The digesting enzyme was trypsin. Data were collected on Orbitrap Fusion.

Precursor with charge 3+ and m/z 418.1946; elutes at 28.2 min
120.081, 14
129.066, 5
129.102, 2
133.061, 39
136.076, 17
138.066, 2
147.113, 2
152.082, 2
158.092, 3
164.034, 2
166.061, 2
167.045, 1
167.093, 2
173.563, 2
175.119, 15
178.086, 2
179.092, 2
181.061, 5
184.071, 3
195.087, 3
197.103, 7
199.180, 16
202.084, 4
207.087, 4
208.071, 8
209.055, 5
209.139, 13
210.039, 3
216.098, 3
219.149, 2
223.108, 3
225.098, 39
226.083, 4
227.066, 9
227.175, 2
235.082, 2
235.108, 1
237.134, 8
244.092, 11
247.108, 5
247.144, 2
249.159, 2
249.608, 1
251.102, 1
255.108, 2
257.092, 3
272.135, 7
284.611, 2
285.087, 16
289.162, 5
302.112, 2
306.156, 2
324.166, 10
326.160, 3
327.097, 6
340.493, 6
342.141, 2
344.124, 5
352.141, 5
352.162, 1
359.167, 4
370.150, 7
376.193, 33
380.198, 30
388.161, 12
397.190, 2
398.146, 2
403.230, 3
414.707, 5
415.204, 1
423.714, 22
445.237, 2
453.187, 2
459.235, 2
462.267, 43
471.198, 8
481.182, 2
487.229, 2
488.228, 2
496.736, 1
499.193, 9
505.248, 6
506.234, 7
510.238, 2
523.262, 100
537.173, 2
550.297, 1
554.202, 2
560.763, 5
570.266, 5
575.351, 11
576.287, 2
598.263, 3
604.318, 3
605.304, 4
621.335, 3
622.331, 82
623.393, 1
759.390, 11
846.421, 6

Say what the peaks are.
imm F (120.081), imm Y (136.076), y1-NH3 (158.092), y1 (175.119), int(SN-H2O) (184.071), int(SH-CO) (197.103), int(SN) (202.084), int(SH-H2O) (207.087), int(HV-CO) (209.139), a2 (216.098), int(VF-CO) (219.149), int(YS-CO) (223.108), int(SH) (225.098), b2-H2O (226.083), b2-NH3 (227.066), int(FS) (235.108), int(HV) (237.134), b2 (244.092), int(VF) (247.144), int(YS) (251.102), y2-NH3 (272.135), y2 (289.162), int(SHV-H2O) (306.156), int(SHV) (324.166), y3-NH3 (359.167), int(YSH-H2O) (370.150), y3 (376.193), y6++ (380.198), int(YSH) (388.161), y7-H2O++ (414.707), y7-NH3++ (415.204), y7++ (423.714), int(YSHV) (487.229), y8-NH3++ (496.736), y8++ (505.248), y4-NH3 (506.234), y4 (523.262), y9-NH3++ (560.763), y5-H2O (604.318), y5-NH3 (605.304), y5 (622.331), y6 (759.390), y7 (846.421)

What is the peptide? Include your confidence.
DQYSHVFSNR
Assignment confidence: near certain, 99%
Lower-ranked matches: none found

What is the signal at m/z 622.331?
The peak at m/z 622.331 comes from y5, that is, the last 5 residues (VFSNR), charge 1+.

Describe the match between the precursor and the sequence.
Compared with the calculated m/z (418.1950), the error amounts to -1.0 ppm.